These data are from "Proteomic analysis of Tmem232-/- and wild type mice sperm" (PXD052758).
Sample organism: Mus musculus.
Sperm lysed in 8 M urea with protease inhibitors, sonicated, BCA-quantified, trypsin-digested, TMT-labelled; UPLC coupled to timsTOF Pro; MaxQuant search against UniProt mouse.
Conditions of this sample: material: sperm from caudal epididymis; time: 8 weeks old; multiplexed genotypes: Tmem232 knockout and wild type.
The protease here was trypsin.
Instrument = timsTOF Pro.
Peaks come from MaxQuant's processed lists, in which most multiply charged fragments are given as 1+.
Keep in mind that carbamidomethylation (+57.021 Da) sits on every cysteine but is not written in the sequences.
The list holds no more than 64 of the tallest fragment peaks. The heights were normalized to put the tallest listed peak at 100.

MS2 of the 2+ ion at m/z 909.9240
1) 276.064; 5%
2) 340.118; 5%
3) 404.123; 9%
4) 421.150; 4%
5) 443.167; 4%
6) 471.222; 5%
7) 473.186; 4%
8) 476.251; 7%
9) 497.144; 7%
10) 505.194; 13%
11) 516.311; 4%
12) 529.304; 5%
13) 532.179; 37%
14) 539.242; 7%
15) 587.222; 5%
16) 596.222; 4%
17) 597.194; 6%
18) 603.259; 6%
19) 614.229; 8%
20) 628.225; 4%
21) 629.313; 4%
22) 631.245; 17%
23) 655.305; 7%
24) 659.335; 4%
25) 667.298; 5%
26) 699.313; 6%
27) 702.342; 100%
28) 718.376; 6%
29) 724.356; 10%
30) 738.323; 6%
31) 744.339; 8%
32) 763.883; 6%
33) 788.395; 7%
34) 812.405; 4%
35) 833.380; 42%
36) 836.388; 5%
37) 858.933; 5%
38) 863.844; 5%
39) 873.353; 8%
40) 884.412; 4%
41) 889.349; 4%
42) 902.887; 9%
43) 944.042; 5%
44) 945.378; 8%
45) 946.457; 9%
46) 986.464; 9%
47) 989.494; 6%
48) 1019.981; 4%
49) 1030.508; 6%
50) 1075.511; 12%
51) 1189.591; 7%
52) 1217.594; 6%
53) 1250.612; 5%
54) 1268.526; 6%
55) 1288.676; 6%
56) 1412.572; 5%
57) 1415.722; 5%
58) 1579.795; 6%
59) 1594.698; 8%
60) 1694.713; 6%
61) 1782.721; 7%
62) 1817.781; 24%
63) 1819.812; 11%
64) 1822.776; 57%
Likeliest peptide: DCQQVLELMPENQSK (0.99)
Modified residues: only the fixed ones; Molecular formula: C74H123N21O28S2; Error: +2.6 ppm; Share of listed intensity explained: 44%; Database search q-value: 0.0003; From protein: Tetratricopeptide repeat domain 39D (Ttc39d, Q0VF76); Location: 204-218; Species: Mus musculus; Observed mass: 1817.833 Da; Residues whose order the peaks leave open: D1-C2, P10-E11, N12-K15
Fragment matches:
b2 276.064
b3 404.123
y4 476.251
b4 532.179
a5 603.259
b5-NH3 614.229
b5 631.245
y6 702.342
b6 744.339
y13-NH3++ 763.883
y7 833.380
y8 946.457
b8 986.464
y9 1075.511
y12 1415.722